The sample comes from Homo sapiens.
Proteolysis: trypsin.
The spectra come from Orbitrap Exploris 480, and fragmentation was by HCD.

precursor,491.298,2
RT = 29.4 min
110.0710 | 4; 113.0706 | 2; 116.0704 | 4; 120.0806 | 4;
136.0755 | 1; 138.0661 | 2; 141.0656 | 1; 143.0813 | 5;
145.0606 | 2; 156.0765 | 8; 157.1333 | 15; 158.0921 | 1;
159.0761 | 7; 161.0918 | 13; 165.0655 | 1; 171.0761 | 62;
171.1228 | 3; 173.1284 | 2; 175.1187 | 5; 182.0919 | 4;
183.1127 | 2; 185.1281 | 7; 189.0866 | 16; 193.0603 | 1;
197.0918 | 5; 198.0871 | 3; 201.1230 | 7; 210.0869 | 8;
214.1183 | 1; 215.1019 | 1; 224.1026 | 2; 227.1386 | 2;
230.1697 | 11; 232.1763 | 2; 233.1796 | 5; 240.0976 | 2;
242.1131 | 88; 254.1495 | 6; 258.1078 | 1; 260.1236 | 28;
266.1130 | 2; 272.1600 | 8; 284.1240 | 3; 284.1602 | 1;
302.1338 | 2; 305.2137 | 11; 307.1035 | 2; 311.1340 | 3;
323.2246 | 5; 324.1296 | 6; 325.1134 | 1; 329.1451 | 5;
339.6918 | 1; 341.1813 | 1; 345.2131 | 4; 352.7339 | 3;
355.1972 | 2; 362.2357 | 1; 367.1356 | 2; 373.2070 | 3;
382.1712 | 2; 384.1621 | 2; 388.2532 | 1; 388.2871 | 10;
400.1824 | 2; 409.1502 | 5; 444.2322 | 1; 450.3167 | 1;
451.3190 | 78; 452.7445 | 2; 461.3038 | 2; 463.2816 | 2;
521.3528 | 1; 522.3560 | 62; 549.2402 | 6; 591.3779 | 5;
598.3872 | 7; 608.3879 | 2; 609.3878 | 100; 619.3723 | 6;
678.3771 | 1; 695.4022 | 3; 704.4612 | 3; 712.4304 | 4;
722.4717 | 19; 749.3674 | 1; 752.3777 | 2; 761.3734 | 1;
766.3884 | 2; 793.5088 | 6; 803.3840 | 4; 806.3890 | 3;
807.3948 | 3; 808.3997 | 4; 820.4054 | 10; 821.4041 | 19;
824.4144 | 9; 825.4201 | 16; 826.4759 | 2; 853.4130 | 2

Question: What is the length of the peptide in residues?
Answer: Number of residues: 7.

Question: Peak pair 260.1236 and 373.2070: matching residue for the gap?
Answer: Delta = 113.0834; match: leucine or isoleucine (L/I) (residue mass 113.0841).

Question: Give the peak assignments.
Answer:
ion	m/z
y1 +K[TMTpro]	451.32
y2 +A	522.36
y3 +S	609.39
y4 +L	722.47
y5 +A	793.51
b2 +TS	189.09
b3 +A	260.12
b4 +L	373.21
y3-H2O	591.38
y4-H2O	704.46
y4-H2O++	352.73
y5-H2O++	388.25
b2-H2O	171.08
b3-H2O	242.11
b4-H2O	355.20
a2	161.09
a4	345.21
internal SA-H2O	141.07
internal AL-CO	157.13
internal SA	159.08
internal LS-CO	173.13
internal LS-H2O	183.11
internal AL	185.13
internal LS	201.12
internal SAL-H2O	254.15
internal SAL	272.16
intact tag	305.21

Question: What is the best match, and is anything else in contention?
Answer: TSALSAK[TMTpro]
ID confidence: strong, 95%

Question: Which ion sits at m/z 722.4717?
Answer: Ion y4 is the peak at m/z 722.4717: the last 4 residues (LSAK), charge 1+.

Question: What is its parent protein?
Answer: DmX-like protein 2 (DMXL2, Q8TDJ6), residues 1914 to 1920 (shared; other genes: 1).